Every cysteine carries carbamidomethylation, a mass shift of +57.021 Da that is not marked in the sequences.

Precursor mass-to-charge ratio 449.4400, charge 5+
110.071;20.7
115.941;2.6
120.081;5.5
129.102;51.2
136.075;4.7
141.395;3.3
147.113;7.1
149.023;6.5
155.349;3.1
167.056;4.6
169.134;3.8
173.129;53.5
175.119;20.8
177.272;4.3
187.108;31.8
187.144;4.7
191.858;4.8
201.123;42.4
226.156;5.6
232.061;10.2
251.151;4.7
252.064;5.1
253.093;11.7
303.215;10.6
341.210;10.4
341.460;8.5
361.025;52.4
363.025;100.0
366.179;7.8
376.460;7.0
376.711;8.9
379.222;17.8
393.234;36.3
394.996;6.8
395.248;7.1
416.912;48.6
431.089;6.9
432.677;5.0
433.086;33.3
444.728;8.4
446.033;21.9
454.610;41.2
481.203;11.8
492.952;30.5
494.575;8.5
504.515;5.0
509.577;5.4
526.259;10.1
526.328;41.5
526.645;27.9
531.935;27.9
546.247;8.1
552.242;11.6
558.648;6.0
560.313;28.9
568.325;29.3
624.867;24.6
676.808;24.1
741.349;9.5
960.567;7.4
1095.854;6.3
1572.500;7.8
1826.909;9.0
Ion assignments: 110.071 -> immonium H, 175.119 -> y1, 201.123 -> a2, 303.215 -> y2, 366.179 -> b3, 379.222 -> y9³⁺, 393.234 -> y6²⁺, 416.912 -> y10³⁺, 432.677 -> b8-H2O²⁺, 446.033 -> prec-NH3⁵⁺, 454.610 -> y11³⁺, 481.203 -> b4, 492.952 -> y12³⁺, 546.247 -> b10-NH3²⁺, 552.242 -> b5, 560.313 -> y4, 568.325 -> y9²⁺, 624.867 -> y10²⁺
What it could be:
  DLHDANTDLIGRHPKQEKR [99%]
Formula: C94H155N33O31
Theoretical neutral mass: 2242.1567 Da
Mass error: +3.1 ppm
Share of listed intensity explained: 38%
Backbone bonds with an ion: 11 of 18
Taxon: Homo sapiens
Measured neutral mass: 2242.164 Da
Stretches of unproven order: D1-H3, N6-T7, G11-H13, P14-K15, Q16-E17

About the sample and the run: Sampled organism(s): Homo sapiens. The digestion used trypsin. Fragmentation type: HCD.